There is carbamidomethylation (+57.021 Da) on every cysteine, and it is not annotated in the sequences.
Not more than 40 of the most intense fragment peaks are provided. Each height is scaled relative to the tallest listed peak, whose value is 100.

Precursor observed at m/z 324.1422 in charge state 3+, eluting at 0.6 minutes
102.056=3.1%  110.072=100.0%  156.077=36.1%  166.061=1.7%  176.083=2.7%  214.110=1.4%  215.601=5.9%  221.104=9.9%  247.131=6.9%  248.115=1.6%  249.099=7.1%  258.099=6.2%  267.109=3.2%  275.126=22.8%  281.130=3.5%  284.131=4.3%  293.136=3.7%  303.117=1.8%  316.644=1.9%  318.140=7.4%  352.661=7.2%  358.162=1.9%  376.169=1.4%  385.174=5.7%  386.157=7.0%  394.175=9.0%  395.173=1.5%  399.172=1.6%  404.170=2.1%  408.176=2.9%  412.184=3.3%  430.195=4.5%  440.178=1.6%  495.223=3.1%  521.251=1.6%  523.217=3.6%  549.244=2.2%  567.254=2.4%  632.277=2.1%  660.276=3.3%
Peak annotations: 156.08 y1 +H, 293.14 y2 +H, 430.20 y3 +H, 215.60 y3^2, 567.25 y4 +H, 284.13 y4^2, 352.66 y5^2 +H, 281.13 y6^3 +H, 267.11 b2 +Q(deam)H, 404.17 b3 +H, 408.18 b6^2 +HHH, 275.13 y2-H2O, 412.18 y3-H2O, 549.24 y4-H2O, 249.10 b2-H2O, 386.16 b3-H2O, 523.22 b4-H2O, 660.28 b5-H2O, 399.17 b6-H2O^2, 102.06 a1, 376.17 a3, 318.14 precursor-H2O^3, 110.07 immonium H
Matches:
  Q(deam)HHHHHH (firm, 99%)
Molecular formula: C41H51N19O10
Mass error: -1.9 ppm
Residues whose order the peaks leave open: none

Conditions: Organism of origin: Homo sapiens. Note that fragmentation was by HCD.